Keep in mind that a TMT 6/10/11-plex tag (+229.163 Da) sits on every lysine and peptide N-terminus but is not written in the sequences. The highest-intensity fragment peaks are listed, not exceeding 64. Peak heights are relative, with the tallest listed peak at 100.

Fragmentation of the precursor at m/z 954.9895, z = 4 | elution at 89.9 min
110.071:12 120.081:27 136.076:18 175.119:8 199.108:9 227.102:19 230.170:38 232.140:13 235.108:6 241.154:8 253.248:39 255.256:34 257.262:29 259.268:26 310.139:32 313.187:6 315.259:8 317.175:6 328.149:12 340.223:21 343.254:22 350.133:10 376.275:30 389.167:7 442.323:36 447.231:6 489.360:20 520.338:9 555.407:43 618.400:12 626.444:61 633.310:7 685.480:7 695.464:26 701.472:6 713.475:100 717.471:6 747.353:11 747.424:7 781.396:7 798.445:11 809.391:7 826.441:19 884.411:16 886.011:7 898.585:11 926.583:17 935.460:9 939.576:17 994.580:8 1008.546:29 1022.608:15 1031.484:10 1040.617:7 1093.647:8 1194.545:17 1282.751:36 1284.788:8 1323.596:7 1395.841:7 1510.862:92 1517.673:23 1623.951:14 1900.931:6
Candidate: LVLASPETASDADYAAILGVIGHEYFHNWTGNR [99%]
Mods: only the fixed ones
Elemental formula: C170[13C]4H259N44[15N]O52
Fragment ions:
713.48 → b5
626.44 → b4
555.41 → b3
230.17 → cleaved tag
442.32 → b2
310.14 → int PET-H2O
120.08 → imm. F
695.46 → b5-H2O
1517.67 → y12
343.25 → b1
227.10 → int PE
136.08 → imm. Y
939.58 → b7
1194.55 → y9
884.41 → y7
1022.61 → b8-H2O
328.15 → int PET
110.07 → imm. H
747.35 → y6
350.13 → int ADY
1031.48 → y8
199.11 → int PE-CO
315.26 → a1
1093.65 → b9-H2O
175.12 → y1
1040.62 → b8
633.31 → y5
1323.60 → y10
685.48 → a5
389.17 → int ETAS
235.11 → int YA
447.23 → y4

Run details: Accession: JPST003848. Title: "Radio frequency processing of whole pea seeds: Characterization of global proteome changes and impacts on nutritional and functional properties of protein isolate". The biological source of the sample is Lathyrus oleraceus subsp. oleraceus. Recorded for this sample: material: seed protein isolate. enzyme=trypsin. The instrument used was Q Exactive.